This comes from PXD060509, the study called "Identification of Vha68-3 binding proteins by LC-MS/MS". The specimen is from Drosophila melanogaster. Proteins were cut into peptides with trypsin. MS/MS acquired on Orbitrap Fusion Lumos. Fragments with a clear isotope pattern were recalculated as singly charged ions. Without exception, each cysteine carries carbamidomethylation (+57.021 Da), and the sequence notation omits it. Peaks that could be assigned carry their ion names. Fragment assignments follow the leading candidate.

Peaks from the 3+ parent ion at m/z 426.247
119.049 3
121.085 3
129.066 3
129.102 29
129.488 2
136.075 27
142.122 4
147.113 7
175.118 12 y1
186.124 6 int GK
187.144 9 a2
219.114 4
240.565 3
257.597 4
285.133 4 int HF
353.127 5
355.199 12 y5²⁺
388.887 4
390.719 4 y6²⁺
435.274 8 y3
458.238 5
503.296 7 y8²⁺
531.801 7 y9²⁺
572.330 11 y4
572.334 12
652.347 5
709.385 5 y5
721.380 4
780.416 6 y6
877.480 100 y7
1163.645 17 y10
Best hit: ITGKPAHHFIR (99%)
Chemical formula: C59H93N19O13
Matched intensity: 63%
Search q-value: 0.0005
Protein match: Tryptophan--tRNA ligase, cytoplasmic (TrpRS, Q0KI98)
Location: 84-94
Precursor neutral mass: 1275.719 Da
Order not shown by the fragments: F9-I10